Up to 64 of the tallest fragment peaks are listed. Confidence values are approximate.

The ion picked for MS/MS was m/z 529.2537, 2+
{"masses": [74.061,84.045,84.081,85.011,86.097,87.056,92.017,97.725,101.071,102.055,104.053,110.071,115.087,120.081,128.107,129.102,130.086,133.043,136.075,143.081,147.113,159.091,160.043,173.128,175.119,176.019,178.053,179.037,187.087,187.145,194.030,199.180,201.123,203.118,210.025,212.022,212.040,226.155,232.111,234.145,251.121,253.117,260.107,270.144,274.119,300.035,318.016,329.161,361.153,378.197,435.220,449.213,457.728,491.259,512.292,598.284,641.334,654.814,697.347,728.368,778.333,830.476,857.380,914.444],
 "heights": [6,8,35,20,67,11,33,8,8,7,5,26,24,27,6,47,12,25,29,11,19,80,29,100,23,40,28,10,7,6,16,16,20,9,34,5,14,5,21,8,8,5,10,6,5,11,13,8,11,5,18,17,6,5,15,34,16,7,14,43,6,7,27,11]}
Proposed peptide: SIC(cam)VYGGSSK, 0.99
Modified residues: carbamidomethylation on C3
Chemical formula: C44H72N12O16S
Calculated monoisotopic mass: 1056.4910 Da
Error: +1.7 ppm
Intensity explained: 39%
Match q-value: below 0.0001
Measured neutral mass: 1056.493 Da
Ion assignments:
84.081	Imm-K-NH3
86.097	Imm-L/I
129.102	y1-H2O
130.086	y1-NH3
133.043	Imm-C(cam)
136.075	Imm-Y
147.113	y1
173.128	a2
201.123	b2
234.145	y2
361.153	b3
378.197	y4
435.220	y5
598.284	y6
697.347	y7
857.380	y8

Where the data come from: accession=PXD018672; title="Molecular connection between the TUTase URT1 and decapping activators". The sample was prepared from Arabidopsis thaliana. Anti-myc or anti-GFP magnetic bead IP from flower extracts, formaldehyde crosslinking in some; trypsin digestion; nanoLC-MS/MS on Q Exactive+ or TripleTOF 5600; spectral count quantification. The protease here was trypsin.